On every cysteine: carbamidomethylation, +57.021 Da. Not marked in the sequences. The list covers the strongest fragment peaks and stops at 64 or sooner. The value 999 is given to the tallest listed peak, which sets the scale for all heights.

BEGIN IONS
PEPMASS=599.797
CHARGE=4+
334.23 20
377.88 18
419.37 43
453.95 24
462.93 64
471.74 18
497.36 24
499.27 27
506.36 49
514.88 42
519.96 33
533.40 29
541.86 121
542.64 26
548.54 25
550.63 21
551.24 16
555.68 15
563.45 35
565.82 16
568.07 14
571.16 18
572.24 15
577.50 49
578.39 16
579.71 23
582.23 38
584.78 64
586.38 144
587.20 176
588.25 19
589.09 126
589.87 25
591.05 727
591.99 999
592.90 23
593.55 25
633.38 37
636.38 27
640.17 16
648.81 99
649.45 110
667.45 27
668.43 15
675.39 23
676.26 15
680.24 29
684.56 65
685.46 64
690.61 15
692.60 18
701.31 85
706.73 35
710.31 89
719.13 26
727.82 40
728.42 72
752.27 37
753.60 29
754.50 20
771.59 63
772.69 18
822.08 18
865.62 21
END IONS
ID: RAAAEPASTSSANGSGPGGAAAERPR, probability 0.90
Mods: none
Chemical formula: C95H158N36O37
Monoisotopic mass: 2395.1589 Da
Explained intensity: 31%
Cleavages seen: 5 of 25
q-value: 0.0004
Protein's organism: Chlamydomonas reinhardtii
Residues the ladder does not order: R1-E5, P6-A7, S8-S10, S11-A12, G14-R26
Annotated peaks:
591.99 y13(2+)
648.81 y14(2+)
727.82 y16(2+)
499.27 b5
667.45 b7
541.86 b12-H2O(2+)
668.43 b7 13C

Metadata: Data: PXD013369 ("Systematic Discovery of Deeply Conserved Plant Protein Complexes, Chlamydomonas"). Derived from Chlamydomonas reinhardtii. Sample conditions: run type: fraction series; strain: UTEX 2337 (cell wall-less); material: whole cells; extract: nuclear extract (CelLytic PN kit); method: size exclusion fractionation (BioSep-SEC-s4000), Orbitrap Fusion; fraction: 27. The peptides result from digestion with trypsin. Expect fragment mass errors of up to 0.5 m/z.